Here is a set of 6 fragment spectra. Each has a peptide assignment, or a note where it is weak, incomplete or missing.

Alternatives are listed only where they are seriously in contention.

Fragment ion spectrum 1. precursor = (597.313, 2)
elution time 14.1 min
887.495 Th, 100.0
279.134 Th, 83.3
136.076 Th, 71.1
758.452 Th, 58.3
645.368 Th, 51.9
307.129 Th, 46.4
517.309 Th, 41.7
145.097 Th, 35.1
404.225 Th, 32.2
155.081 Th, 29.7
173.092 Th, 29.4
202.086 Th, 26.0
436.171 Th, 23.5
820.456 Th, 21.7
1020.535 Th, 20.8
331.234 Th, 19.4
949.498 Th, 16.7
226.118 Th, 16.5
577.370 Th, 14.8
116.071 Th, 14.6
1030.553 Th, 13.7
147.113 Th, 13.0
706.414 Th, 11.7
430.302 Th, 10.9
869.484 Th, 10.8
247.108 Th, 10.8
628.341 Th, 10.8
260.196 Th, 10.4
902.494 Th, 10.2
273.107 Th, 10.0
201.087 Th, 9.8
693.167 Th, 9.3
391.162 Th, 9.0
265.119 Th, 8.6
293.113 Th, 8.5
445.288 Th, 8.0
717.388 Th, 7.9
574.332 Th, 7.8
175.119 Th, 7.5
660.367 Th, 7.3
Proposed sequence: YE[Methyl]ELQITAGR
Match probability: 90%
Molecular formula: C52H84N14O18
Calculated mass: 1192.6088 Da
Order taken from the database: T7-G9
Marked peaks: 136.076 = immonium Y, 145.097 = int. TA-CO, 155.081 = int. TA-H2O, 173.092 = int. TA, 175.119 = y1, 273.107 = int. E[Methyl]E, 279.134 = a2, 307.129 = b2, 404.225 = y4, 436.171 = b3, 517.309 = y5, 628.341 = y6-NH3, 645.368 = y6, 758.452 = y7, 869.484 = y8-H2O, 887.495 = y8, 1030.553 = y9

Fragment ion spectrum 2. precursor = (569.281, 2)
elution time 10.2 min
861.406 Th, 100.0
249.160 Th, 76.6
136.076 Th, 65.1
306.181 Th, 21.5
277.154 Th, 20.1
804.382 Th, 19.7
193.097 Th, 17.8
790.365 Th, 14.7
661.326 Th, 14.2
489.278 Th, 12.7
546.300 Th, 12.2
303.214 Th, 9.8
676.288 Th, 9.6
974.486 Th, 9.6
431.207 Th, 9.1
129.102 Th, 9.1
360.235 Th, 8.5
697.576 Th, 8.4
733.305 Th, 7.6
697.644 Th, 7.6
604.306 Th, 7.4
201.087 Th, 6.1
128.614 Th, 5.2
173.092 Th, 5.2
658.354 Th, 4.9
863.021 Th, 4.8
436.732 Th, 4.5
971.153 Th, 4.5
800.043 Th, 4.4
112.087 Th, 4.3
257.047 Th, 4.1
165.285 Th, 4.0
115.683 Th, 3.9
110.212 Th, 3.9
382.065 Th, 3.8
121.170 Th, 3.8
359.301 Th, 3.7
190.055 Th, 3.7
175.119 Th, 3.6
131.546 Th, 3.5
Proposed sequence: YIAED[Carbamidomethyl]ADRK
Match probability: 30%
Alternatives: YIAEDAD[Carbamidomethyl]RK [30%]; YIAE[Carbamidomethyl]DADRK [10%]; anything else [30%]
The doubt is over which residue is modified.
Marked peaks for the first candidate: 112.087 = immonium R-NH3, 129.102 = y1-H2O, 136.076 = immonium Y, 173.092 = int. AE-CO, 201.087 = int. AE, 249.160 = a2, 277.154 = b2, 303.214 = y2, 431.207 = y7++, 489.278 = y4, 661.326 = y5, 790.365 = y6, 861.406 = y7, 974.486 = y8

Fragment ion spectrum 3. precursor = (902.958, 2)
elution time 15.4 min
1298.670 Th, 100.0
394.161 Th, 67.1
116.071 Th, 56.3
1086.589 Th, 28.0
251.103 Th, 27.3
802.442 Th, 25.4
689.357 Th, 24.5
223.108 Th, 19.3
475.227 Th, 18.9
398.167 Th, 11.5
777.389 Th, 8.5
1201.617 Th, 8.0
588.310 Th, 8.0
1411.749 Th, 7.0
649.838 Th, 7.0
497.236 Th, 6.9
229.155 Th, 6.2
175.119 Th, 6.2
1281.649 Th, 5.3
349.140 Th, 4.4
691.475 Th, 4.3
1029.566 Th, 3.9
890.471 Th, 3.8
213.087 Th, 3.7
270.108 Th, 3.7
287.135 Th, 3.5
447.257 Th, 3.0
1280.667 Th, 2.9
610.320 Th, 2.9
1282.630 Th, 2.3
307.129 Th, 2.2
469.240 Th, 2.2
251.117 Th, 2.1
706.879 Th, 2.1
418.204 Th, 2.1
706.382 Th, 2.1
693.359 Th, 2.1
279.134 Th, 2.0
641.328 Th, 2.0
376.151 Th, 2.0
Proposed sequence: no peptide assigned

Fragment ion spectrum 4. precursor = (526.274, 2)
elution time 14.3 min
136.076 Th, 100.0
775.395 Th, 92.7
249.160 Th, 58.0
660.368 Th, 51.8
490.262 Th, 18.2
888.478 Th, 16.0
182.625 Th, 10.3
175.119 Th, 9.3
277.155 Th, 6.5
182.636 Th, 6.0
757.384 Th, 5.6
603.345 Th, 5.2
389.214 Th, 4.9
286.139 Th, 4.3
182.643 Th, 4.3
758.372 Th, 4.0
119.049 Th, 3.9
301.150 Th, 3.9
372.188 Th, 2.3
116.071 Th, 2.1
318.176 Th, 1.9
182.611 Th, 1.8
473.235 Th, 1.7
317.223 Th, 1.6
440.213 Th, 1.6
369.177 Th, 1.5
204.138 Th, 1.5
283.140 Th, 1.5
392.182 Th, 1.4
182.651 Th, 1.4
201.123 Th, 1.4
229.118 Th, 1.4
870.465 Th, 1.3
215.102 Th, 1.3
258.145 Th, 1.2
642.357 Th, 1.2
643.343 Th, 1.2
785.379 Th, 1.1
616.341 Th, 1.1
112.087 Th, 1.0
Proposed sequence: YLDGLTAE[Methyl]R
Match probability: 90%
Molecular formula: C46H74N12O16
Calculated mass: 1050.5346 Da
Order taken from the database: none
Marked peaks: 112.087 = immonium R-NH3, 136.076 = immonium Y, 175.119 = y1, 201.123 = int. LD-CO, 215.102 = int. AE[Methyl], 229.118 = int. LD, 249.160 = a2, 277.155 = b2, 286.139 = int. LDG, 301.150 = y2-NH3, 318.176 = y2, 372.188 = y3-NH3, 389.214 = y3, 392.182 = b3, 473.235 = y4-NH3, 490.262 = y4, 603.345 = y5, 642.357 = y6-H2O, 643.343 = y6-NH3, 660.368 = y6, 757.384 = y7-H2O, 758.372 = y7-NH3, 775.395 = y7, 870.465 = y8-H2O, 888.478 = y8

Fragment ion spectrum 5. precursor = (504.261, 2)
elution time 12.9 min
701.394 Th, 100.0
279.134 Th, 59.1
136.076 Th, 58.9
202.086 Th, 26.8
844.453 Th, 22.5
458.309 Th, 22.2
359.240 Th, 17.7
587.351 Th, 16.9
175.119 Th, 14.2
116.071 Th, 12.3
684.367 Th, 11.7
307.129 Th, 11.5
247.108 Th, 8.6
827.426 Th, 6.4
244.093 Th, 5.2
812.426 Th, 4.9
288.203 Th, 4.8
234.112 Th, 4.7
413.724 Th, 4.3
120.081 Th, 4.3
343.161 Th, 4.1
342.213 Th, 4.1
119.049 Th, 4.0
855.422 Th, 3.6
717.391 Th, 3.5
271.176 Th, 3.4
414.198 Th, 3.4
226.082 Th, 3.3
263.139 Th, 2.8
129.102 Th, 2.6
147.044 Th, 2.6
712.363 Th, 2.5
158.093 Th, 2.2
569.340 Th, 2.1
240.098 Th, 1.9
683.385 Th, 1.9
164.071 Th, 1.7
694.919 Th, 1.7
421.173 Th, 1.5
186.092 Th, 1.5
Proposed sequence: YE[Methyl]NEVALR
Match probability: 90%
Molecular formula: C44H70N12O15
Calculated mass: 1006.5084 Da
Order taken from the database: none
Marked peaks: 136.076 = immonium Y, 158.093 = y1-NH3, 175.119 = y1, 226.082 = int. NE-H2O, 244.093 = int. NE, 271.176 = y2-NH3, 279.134 = a2, 288.203 = y2, 307.129 = b2, 342.213 = y3-NH3, 343.161 = int. NEV, 359.240 = y3, 413.724 = y7-H2O++, 414.198 = int. NEVA, 421.173 = b3, 458.309 = y4, 569.340 = y5-H2O, 587.351 = y5, 683.385 = y6-H2O, 684.367 = y6-NH3, 701.394 = y6, 827.426 = y7-NH3, 844.453 = y7

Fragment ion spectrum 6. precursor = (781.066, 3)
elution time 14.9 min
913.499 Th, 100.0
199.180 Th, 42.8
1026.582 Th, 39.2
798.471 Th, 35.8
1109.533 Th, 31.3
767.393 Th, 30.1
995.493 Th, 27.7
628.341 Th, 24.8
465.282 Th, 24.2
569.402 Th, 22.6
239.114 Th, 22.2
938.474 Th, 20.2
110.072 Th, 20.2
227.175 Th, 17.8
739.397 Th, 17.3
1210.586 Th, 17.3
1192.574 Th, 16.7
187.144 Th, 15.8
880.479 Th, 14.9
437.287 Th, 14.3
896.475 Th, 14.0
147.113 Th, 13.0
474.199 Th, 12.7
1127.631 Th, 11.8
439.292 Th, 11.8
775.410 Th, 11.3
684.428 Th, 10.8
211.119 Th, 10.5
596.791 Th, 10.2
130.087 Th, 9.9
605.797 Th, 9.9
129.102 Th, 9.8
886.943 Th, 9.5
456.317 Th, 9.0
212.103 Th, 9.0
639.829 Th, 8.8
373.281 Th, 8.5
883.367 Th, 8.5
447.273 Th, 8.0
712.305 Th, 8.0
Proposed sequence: KDLYGNIILSGGSTMFPGISDR
Match probability: 60%
Alternatives: anything else [40%]
Marked peaks: 767.393 = b15-NH3++

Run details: Proteolysis: trypsin. Note that the instrument was Orbitrap Exploris 240.